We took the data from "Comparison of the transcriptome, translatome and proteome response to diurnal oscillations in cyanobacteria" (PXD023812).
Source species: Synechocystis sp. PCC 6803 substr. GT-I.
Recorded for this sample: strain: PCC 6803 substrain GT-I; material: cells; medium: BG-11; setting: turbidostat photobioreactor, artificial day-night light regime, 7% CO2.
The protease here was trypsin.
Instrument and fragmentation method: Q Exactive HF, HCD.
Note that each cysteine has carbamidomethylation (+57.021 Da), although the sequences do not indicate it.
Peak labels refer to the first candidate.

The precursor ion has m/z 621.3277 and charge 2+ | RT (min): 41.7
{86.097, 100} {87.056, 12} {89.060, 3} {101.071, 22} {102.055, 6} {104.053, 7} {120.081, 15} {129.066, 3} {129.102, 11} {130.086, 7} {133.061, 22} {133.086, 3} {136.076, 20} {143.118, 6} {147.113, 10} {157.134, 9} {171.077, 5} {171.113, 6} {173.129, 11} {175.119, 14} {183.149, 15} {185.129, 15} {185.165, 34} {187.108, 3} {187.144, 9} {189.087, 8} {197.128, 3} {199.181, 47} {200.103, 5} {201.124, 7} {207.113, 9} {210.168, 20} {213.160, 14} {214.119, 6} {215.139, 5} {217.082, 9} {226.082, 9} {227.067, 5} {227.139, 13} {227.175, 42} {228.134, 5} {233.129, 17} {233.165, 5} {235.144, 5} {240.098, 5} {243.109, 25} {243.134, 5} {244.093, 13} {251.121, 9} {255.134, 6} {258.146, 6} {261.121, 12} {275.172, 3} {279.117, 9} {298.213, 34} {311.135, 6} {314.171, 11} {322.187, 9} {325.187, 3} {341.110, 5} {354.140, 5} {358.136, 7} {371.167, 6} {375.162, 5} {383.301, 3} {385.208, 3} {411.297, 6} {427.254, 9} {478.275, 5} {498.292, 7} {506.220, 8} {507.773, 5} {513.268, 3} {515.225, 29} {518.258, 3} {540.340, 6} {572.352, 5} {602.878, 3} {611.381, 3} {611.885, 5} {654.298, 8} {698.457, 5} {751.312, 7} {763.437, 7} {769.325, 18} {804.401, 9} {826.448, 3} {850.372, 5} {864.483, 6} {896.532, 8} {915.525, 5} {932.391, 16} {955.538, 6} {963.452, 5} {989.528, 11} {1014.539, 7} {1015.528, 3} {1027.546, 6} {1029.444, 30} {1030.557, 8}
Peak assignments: {"133.061": "y1 +N", "261.121": "y2 +Q", "375.162": "y3 +N", "227.175": "b2 +LL", "298.213": "b3 +A", "411.297": "b4 +L", "540.340": "b5 +E", "611.381": "b6 +A", "243.109": "y2-H2O", "244.093": "y2-NH3", "358.136": "y3-NH3", "199.181": "a2", "383.301": "a4", "314.171": "internal ALE", "371.167": "internal QQN", "385.208": "internal ALEA", "427.254": "internal LALE", "86.097": "immonium L/I", "87.056": "immonium N", "101.071": "immonium Q", "102.055": "immonium E"}
Call: LLALEAQQNQN, high
Mods: none
Chemical formula: C52H88N16O19
Monoisotopic mass: 1240.6412 Da
Cleavages seen: 8 of 10
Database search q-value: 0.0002
Protein match: CRISPR-associated protein Csc3 (slr7011, Q6ZEI7)
Observed mass: 1240.641 Da